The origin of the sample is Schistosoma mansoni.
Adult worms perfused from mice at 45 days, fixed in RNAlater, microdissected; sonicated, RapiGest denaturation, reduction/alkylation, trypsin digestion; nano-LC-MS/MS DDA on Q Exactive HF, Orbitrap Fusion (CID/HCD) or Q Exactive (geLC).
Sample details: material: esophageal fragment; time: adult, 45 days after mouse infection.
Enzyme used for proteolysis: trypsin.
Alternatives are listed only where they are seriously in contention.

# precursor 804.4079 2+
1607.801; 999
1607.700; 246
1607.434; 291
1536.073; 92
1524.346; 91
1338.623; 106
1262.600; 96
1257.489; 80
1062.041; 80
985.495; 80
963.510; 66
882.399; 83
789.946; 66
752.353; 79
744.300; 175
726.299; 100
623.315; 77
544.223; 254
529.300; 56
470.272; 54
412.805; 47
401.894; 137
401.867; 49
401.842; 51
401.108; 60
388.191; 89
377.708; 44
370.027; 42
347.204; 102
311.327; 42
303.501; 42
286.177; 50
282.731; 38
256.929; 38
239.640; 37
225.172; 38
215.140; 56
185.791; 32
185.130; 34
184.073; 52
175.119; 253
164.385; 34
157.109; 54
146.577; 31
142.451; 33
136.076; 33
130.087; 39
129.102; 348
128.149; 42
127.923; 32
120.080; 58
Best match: RLAEKEEEFEATR
Estimated probability: 99%
Chemical formula: C68H110N20O25; Theoretical neutral mass: 1606.7951 Da; Precursor mass error: +3.8 ppm; Explained intensity: 36%; Cleavages seen: 6 of 12; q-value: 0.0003; Order taken from the database: R1-L2, A3-E4, K5-E7, F9-E10, A11-T12
Peak assignments: prec (1607.801); y1 (175.119); y11 (1338.623); y3 (347.204); b8 (985.495); y6 (752.353); y5 (623.315); immonium F (120.080); b4 (470.272); y1-18 (157.109)